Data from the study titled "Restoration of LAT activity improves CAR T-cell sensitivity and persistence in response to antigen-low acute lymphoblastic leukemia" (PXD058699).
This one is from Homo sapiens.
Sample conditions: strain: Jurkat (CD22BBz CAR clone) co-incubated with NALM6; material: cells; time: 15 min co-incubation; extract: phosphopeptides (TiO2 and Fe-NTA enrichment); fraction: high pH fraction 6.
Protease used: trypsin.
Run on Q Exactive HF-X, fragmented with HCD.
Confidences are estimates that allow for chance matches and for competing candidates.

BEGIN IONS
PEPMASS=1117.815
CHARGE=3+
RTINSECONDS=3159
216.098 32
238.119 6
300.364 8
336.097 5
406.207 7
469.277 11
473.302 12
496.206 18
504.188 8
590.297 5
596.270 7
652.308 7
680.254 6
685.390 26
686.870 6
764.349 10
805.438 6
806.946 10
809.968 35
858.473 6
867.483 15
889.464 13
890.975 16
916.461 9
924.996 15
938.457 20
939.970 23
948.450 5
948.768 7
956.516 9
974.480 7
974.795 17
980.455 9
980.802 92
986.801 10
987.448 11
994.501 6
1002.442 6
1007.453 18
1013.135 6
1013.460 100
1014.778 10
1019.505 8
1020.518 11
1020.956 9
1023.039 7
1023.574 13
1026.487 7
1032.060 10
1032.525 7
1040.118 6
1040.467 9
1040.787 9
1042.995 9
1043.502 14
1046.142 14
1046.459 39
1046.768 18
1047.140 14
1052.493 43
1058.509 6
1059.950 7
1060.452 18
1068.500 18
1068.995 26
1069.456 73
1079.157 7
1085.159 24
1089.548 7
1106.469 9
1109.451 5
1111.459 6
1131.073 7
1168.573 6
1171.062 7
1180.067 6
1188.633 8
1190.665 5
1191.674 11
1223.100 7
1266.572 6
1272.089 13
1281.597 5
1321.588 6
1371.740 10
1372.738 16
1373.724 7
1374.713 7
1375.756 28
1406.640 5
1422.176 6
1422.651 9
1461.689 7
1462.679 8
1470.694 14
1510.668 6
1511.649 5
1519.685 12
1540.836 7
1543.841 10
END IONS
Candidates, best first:
1. SQPPGEDS(ph)DT(ph)DVDDDSR(+6)PPGR(+6)PAEVHLER(+6) (0.90)
Bond coverage: 9 of 28; Order not shown by the fragments: S1-Q2, P3-E6, D7-D9, D11-D13, S16-R17, P18-R21, P22-R29
What each peak is: b2 216.098, b6 596.270, y12 2+ 685.390, y14 2+ 809.968, y15-H2O 2+ 858.473, y15 2+ 867.483, y16 2+ 924.996, y8 956.516, y18-H2O 2+ 1023.039, precursor-H3PO4 3+ 1085.159, y19 2+ 1089.548, y20-H3PO4 2+ 1131.073, y20-H2O 2+ 1171.062, y20 2+ 1180.067, y22-H3PO4 2+ 1272.089, y25-H3PO4 2+ 1422.651, y26-NH3 2+ 1511.649, y27-H3PO4 2+ 1519.685